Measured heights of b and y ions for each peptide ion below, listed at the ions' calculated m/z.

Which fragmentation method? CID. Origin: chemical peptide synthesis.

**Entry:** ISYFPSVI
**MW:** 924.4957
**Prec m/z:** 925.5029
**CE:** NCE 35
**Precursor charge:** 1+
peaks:
* 318.202  1 [y(3)]
* 364.187  1 [b(3)]
* 415.255  79 [y(4)]
* 511.255  7 [b(4)]
* 562.324  21 [y(5)]
* 608.308  3 [b(5)]
* 695.340  5 [b(6)]
* 725.387  12 [y(6)]
* 794.408  100 [b(7)]
* 812.419  1 [y(7)]

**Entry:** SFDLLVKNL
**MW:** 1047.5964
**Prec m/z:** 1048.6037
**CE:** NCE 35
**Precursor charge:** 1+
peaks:
* 350.135  17 [b(3)]
* 374.240  31 [y(3)]
* 463.219  19 [b(4)]
* 473.308  26 [y(4)]
* 576.303  69 [b(5)]
* 586.392  9 [y(5)]
* 675.371  87 [b(6)]
* 699.476  22 [y(6)]
* 803.466  10 [b(7)]
* 814.503  7 [y(7)]
* 917.509  100 [b(8)]
* 961.572  1 [y(8)]

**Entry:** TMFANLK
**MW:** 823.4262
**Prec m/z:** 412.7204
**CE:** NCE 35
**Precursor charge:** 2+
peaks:
* 147.113  1 [y(1)]
* 233.095  25 [b(2)]
* 260.197  1 [y(2)]
* 296.676  1 [y(5)^2]
* 362.197  1 [y(6)^2]
* 374.240  1 [y(3)]
* 380.164  3 [b(3)]
* 445.277  7 [y(4)]
* 451.201  1 [b(4)]
* 565.244  1 [b(5)]
* 592.345  100 [y(5)]
* 678.328  1 [b(6)]
* 723.386  1 [y(6)]

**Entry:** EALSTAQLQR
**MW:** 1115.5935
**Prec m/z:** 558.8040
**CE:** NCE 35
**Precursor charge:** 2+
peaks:
* 175.119  8 [y(1)]
* 201.087  8 [b(2)]
* 303.178  20 [y(2)]
* 308.182  1 [y(5)^2]
* 314.171  8 [b(3)]
* 358.706  1 [y(6)^2]
* 401.203  9 [b(4)]
* 402.222  16 [y(7)^2]
* 416.262  25 [y(3)]
* 458.764  88 [y(8)^2]
* 494.283  3 [y(9)^2]
* 502.251  13 [b(5)]
* 544.320  37 [y(4)]
* 573.288  3 [b(6)]
* 615.357  100 [y(5)]
* 701.346  4 [b(7)]
* 716.405  46 [y(6)]
* 803.437  42 [y(7)]
* 814.430  6 [b(8)]
* 916.521  7 [y(8)]
* 942.489  7 [b(9)]
* 987.558  1 [y(9)]

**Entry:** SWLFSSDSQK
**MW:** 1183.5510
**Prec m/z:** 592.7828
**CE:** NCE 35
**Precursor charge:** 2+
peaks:
* 274.119  61 [b(2)]
* 275.171  6 [y(2)]
* 282.635  1 [y(5)^2]
* 326.151  1 [y(6)^2]
* 362.203  4 [y(3)]
* 387.203  36 [b(3)]
* 456.227  4 [y(8)^2]
* 477.230  7 [y(4)]
* 534.271  20 [b(4)]
* 549.267  2 [y(9)^2]
* 564.262  14 [y(5)]
* 621.303  5 [b(5)]
* 651.294  49 [y(6)]
* 708.335  3 [b(6)]
* 798.363  95 [y(7)]
* 823.362  3 [b(7)]
* 910.394  1 [b(8)]
* 911.447  100 [y(8)]
* 1038.453  4 [b(9)]

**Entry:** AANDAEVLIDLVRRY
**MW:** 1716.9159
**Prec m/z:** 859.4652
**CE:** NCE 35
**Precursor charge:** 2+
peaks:
* 257.124  1 [b(3)]
* 338.182  2 [y(2)]
* 372.151  2 [b(4)]
* 443.188  1 [b(5)]
* 494.283  1 [y(3)]
* 524.319  1 [y(8)^2]
* 572.231  3 [b(6)]
* 573.853  17 [y(9)^2]
* 638.375  1 [y(10)^2]
* 671.299  5 [b(7)]
* 673.893  100 [y(11)^2]
* 690.878  2 [b(13)^2]
* 706.436  46 [y(5)]
* 731.407  5 [y(12)^2]
* 768.928  8 [b(14)^2]
* 784.384  6 [b(8)]
* 788.428  3 [y(13)^2]
* 821.463  3 [y(6)]
* 823.947  1 [y(14)^2]
* 897.468  4 [b(9)]
* 934.547  1 [y(7)]
* 1012.495  6 [b(10)]
* 1047.631  2 [y(8)]
* 1125.579  1 [b(11)]
* 1146.699  1 [y(9)]
* 1224.647  1 [b(12)]
* 1275.742  1 [y(10)]
* 1346.779  1 [y(11)]
* 1380.748  3 [b(13)]
* 1461.806  1 [y(12)]
* 1536.849  1 [b(14)]
* 1575.849  1 [y(13)]

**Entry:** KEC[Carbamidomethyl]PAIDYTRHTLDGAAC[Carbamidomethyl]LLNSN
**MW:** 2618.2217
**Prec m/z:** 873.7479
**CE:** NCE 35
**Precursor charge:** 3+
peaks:
* 258.118  1 [b(4)^2]
* 258.145  1 [b(2)]
* 334.136  3 [y(3)]
* 350.178  1 [b(6)^2]
* 418.175  2 [b(3)]
* 447.220  2 [y(4)]
* 489.223  1 [b(8)^2]
* 515.228  1 [b(4)]
* 560.304  3 [y(5)]
* 586.265  4 [b(5)]
* 617.798  7 [b(10)^2]
* 686.327  9 [b(11)^2]
* 693.328  2 [y(13)^2]
* 699.349  4 [b(6)]
* 720.334  6 [y(6)]
* 736.851  10 [b(12)^2]
* 771.378  5 [y(14)^2]
* 791.372  10 [y(7)]
* 793.393  49 [b(13)^2]
* 814.376  17 [b(7)]
* 821.902  7 [y(15)^2]
* 850.907  100 [b(14)^2]
* 862.409  38 [y(8)]
* 879.417  2 [b(15)^2]
* 903.434  10 [y(16)^2]
* 914.936  14 [b(16)^2]
* 919.430  15 [y(9)]
* 950.455  25 [b(17)^2]
* 960.947  5 [y(17)^2]
* 977.440  2 [b(8)]
* 1017.489  7 [y(18)^2]
* 1030.470  25 [b(18)^2]
* 1034.457  8 [y(10)]
* 1053.008  3 [y(19)^2]
* 1078.487  9 [b(9)]
* 1087.012  52 [b(19)^2]
* 1101.534  5 [y(20)^2]
* 1143.554  95 [b(20)^2]
* 1147.541  4 [y(11)]
* 1181.549  15 [y(21)^2]
* 1200.575  27 [b(21)^2]
* 1234.589  3 [b(10)]
* 1244.091  8 [b(22)^2]
* 1246.071  13 [y(22)^2]
* 1248.589  2 [y(12)]
* 1371.647  1 [b(11)]
* 1385.648  1 [y(13)]
* 1472.695  1 [b(12)]
* 1541.749  1 [y(14)]
* 1585.779  1 [b(13)]
* 1700.806  1 [b(14)]
* 1805.860  1 [y(16)]
* 1920.887  1 [y(17)]

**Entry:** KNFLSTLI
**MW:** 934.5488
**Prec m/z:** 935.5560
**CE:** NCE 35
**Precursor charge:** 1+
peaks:
* 346.234  1 [y(3)]
* 390.214  2 [b(3)]
* 433.266  1 [y(4)]
* 503.298  9 [b(4)]
* 546.350  1 [y(5)]
* 590.330  9 [b(5)]
* 691.377  14 [b(6)]
* 693.418  2 [y(6)]
* 804.461  100 [b(7)]
* 807.461  1 [y(7)]

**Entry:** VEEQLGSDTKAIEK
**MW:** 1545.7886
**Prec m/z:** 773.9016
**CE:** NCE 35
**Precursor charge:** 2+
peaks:
* 229.118  3 [b(2)]
* 276.155  7 [y(2)]
* 358.161  3 [b(3)]
* 389.239  5 [y(3)]
* 402.727  1 [y(7)^2]
* 446.243  1 [y(8)^2]
* 460.277  10 [y(4)]
* 474.753  1 [y(9)^2]
* 486.219  7 [b(4)]
* 544.267  1 [b(10)^2]
* 579.786  1 [b(11)^2]
* 588.372  6 [y(5)]
* 595.325  11 [y(11)^2]
* 599.304  12 [b(5)]
* 636.328  1 [b(12)^2]
* 656.325  3 [b(6)]
* 659.846  53 [y(12)^2]
* 689.419  25 [y(6)]
* 700.849  1 [b(13)^2]
* 724.367  18 [y(13)^2]
* 743.357  3 [b(7)]
* 804.446  10 [y(7)]
* 858.384  8 [b(8)]
* 891.478  17 [y(8)]
* 948.500  100 [y(9)]
* 959.432  3 [b(9)]
* 1061.584  34 [y(10)]
* 1087.527  5 [b(10)]
* 1158.564  9 [b(11)]
* 1189.642  5 [y(11)]
* 1271.648  25 [b(12)]
* 1318.685  6 [y(12)]
* 1400.690  13 [b(13)]

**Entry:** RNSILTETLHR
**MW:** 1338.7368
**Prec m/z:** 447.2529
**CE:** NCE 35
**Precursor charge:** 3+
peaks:
* 136.079  1 [b(2)^2]
* 156.593  3 [y(2)^2]
* 175.119  18 [y(1)]
* 179.595  2 [b(3)^2]
* 213.135  12 [y(3)^2]
* 236.137  6 [b(4)^2]
* 263.658  18 [y(4)^2]
* 271.151  6 [b(2)]
* 292.679  5 [b(5)^2]
* 312.178  51 [y(2)]
* 328.180  12 [y(5)^2]
* 343.203  27 [b(6)^2]
* 358.183  20 [b(3)]
* 378.704  54 [y(6)^2]
* 407.725  3 [b(7)^2]
* 425.262  53 [y(3)]
* 458.248  7 [b(8)^2]
* 471.267  97 [b(4)]
* 491.788  2 [y(8)^2]
* 514.790  1 [b(9)^2]
* 526.310  92 [y(4)]
* 535.304  1 [y(9)^2]
* 583.320  23 [b(10)^2]
* 584.352  100 [b(5)]
* 592.325  3 [y(10)^2]
* 655.352  55 [y(5)]
* 685.399  25 [b(6)]
* 756.400  47 [y(6)]
* 814.442  18 [b(7)]
* 869.484  6 [y(7)]
* 915.489  6 [b(8)]
* 1028.573  5 [b(9)]

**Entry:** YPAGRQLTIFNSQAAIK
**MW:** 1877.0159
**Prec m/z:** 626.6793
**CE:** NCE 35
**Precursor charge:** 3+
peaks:
* 260.197  2 [y(2)]
* 261.123  8 [b(2)]
* 309.184  1 [y(6)^2]
* 331.234  3 [y(3)]
* 332.160  3 [b(3)]
* 337.174  1 [b(6)^2]
* 366.206  1 [y(7)^2]
* 389.182  1 [b(4)]
* 393.716  7 [b(7)^2]
* 402.271  5 [y(4)]
* 439.740  13 [y(8)^2]
* 444.240  19 [b(8)^2]
* 496.282  6 [y(9)^2]
* 500.782  30 [b(9)^2]
* 530.330  10 [y(5)]
* 545.283  2 [b(5)]
* 546.806  1 [y(10)^2]
* 574.317  22 [b(10)^2]
* 603.348  2 [y(11)^2]
* 617.362  36 [y(6)]
* 631.338  1 [b(11)^2]
* 667.377  1 [y(12)^2]
* 673.342  2 [b(6)]
* 674.854  3 [b(12)^2]
* 731.405  43 [y(7)]
* 738.883  5 [b(13)^2]
* 745.428  4 [y(13)^2]
* 773.939  22 [y(14)^2]
* 774.402  22 [b(14)^2]
* 786.426  7 [b(7)]
* 809.457  100 [y(15)^2]
* 809.920  100 [b(15)^2]
* 857.984  32 [y(16)^2]
* 866.462  16 [b(16)^2]
* 878.473  54 [y(8)]
* 887.473  13 [b(8)]
* 991.557  13 [y(9)]
* 1000.557  14 [b(9)]
* 1092.605  4 [y(10)]
* 1147.626  3 [b(10)]
* 1261.669  1 [b(11)]
* 1348.701  1 [b(12)]

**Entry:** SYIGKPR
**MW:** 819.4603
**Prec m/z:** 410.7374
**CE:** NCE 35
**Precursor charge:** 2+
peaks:
* 175.119  3 [y(1)]
* 229.148  2 [y(4)^2]
* 251.103  54 [b(2)]
* 272.172  15 [y(2)]
* 275.155  1 [b(5)^2]
* 285.690  63 [y(5)^2]
* 323.682  1 [b(6)^2]
* 364.187  14 [b(3)]
* 367.221  13 [y(6)^2]
* 400.267  9 [y(3)]
* 421.208  2 [b(4)]
* 457.288  100 [y(4)]
* 549.303  1 [b(5)]
* 570.372  77 [y(5)]
* 646.356  2 [b(6)]

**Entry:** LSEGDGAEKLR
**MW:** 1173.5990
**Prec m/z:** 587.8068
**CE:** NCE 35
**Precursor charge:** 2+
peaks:
* 175.119  3 [y(1)]
* 201.123  3 [b(2)]
* 288.203  6 [y(2)]
* 308.692  1 [y(5)^2]
* 330.166  1 [b(3)]
* 337.203  6 [y(6)^2]
* 387.187  1 [b(4)]
* 394.717  1 [y(7)^2]
* 416.298  15 [y(3)]
* 423.227  22 [y(8)^2]
* 444.209  1 [b(9)^2]
* 487.749  47 [y(9)^2]
* 502.214  19 [b(5)]
* 531.265  100 [y(10)^2]
* 545.341  13 [y(4)]
* 559.236  2 [b(6)]
* 616.378  6 [y(5)]
* 630.273  1 [b(7)]
* 673.399  62 [y(6)]
* 759.316  4 [b(8)]
* 788.426  9 [y(7)]
* 845.448  35 [y(8)]
* 887.411  2 [b(9)]
* 974.490  18 [y(9)]
* 1000.495  6 [b(10)]
* 1061.522  5 [y(10)]

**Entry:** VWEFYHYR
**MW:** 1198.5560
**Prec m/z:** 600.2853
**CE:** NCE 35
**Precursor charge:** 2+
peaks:
* 175.119  1 [y(1)]
* 286.155  32 [b(2)]
* 338.182  16 [y(2)]
* 415.198  13 [b(3)]
* 457.711  12 [y(6)^2]
* 475.241  23 [y(3)]
* 513.229  1 [b(7)^2]
* 550.751  55 [y(7)^2]
* 562.266  5 [b(4)]
* 638.305  34 [y(4)]
* 725.329  3 [b(5)]
* 785.373  61 [y(5)]
* 862.388  10 [b(6)]
* 914.416  100 [y(6)]
* 1025.452  4 [b(7)]
* 1100.495  4 [y(7)]